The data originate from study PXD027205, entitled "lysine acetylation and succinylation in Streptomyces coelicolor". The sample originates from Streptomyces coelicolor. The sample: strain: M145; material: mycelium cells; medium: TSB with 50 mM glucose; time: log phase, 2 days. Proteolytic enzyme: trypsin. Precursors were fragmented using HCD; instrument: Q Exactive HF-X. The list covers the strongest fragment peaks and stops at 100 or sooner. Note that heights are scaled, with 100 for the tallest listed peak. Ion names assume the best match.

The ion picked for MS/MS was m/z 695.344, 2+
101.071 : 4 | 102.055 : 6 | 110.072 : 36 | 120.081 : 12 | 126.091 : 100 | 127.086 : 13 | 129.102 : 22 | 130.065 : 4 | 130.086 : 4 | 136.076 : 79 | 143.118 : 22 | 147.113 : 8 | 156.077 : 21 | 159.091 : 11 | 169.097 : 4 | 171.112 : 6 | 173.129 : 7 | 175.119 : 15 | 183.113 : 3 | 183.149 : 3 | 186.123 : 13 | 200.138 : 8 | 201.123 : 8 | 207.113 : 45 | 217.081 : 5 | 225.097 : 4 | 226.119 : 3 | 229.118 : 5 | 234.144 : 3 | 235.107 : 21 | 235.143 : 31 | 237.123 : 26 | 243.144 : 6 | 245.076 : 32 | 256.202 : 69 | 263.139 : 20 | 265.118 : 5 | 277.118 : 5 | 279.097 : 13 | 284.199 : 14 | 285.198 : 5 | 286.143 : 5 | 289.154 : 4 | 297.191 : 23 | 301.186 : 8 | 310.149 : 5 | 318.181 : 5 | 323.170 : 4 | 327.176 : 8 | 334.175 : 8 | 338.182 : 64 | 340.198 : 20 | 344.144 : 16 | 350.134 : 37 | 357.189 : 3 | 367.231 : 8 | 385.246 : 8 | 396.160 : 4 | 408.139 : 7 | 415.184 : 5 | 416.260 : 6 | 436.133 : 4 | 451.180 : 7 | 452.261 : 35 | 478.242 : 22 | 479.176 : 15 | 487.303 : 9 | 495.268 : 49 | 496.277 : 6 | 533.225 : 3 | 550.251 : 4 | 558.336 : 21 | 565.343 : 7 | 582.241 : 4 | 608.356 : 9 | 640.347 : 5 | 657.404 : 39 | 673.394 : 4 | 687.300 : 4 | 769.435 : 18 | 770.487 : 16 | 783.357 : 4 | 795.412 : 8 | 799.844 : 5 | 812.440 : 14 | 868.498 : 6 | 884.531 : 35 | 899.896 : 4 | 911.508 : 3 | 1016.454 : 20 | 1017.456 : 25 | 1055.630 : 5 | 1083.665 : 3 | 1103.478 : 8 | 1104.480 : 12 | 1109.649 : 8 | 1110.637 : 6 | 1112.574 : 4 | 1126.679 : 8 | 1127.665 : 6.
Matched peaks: 156.08 -> y1 +H, 327.18 -> y2 +K(carb), 495.27 -> y4 +PA, 608.36 -> y5 +L, 812.44 -> y7 +GF, 911.51 -> y8 +V, 235.11 -> b2 +AY, 350.13 -> b3 +D, 479.18 -> b4 +E, 310.15 -> y2-NH3, 478.24 -> y4-NH3, 795.41 -> y7-NH3, 207.11 -> a2, 451.18 -> a4, 318.18 -> GFL internal, 340.20 -> PAK(carb) internal, 344.14 -> DEV internal, 408.14 -> YDE internal, 102.06 -> imm. E, 110.07 -> imm. H, 120.08 -> imm. F, 136.08 -> imm. Y
Best candidate: AYDEVGFLPAK(carb)H (90%)
Modifications: carbamylation on K11; Molecular formula: C64H92N16O19; Matched intensity: 31%; Cleavages seen: 8 of 11; Protein match: Tryptophan--tRNA ligase 2 (trpS2, Q9KZA7); Protein positions: 328-339; Taxon: Streptomyces coelicolor; Precursor neutral mass: 1388.673 Da; Residues the ladder does not order: A1-Y2, G6-F7, P9-A10